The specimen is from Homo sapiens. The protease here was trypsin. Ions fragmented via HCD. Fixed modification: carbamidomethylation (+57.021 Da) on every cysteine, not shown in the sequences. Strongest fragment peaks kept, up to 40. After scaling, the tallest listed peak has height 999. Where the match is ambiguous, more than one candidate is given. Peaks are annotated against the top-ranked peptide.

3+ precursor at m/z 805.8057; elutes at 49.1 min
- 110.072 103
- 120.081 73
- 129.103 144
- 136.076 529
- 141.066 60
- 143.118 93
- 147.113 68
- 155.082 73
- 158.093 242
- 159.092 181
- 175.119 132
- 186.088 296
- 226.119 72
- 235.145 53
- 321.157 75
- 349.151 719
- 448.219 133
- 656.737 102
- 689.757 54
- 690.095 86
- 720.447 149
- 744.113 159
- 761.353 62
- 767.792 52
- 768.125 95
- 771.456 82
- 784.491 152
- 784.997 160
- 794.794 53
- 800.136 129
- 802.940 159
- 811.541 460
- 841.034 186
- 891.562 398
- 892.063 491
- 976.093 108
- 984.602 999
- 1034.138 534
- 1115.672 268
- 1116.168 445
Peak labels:
175.119 → y1 +R
811.541 → y7
720.447 → y12^2
784.491 → y13^2 +K
841.034 → y14^2 +L
891.562 → y15^2 +T
984.602 → y16^2 +W
1034.138 → y17^2 +V
689.757 → y17^3
1115.672 → y18^2 +Y
744.113 → y18^3
767.792 → y19^3 +A
186.088 → b2 +NA
349.151 → b3 +Y
448.219 → b4 +V
802.940 → b13^2
976.093 → y16-17^2
158.093 → a2
321.157 → a3
800.136 → precursor-17^3
136.076 → immonium Y
159.092 → immonium W
690.095 → y17^3 M+1
768.125 → y19^3 M+1
784.997 → y13^2 M+1
892.063 → y15^2 M+1
1116.168 → y18^2 M+1
Candidates:
1) NAYVWTLKGRTWKPTLVILR - 0.90
Modified residues: none; Formula: C115H183N31O26; Cleavages seen: 10 of 19; Protein match: Actin-related protein 2/3 complex subunit 1B (ARPC1B, O15143); Species: Homo sapiens; Neutral mass: 2414.395 Da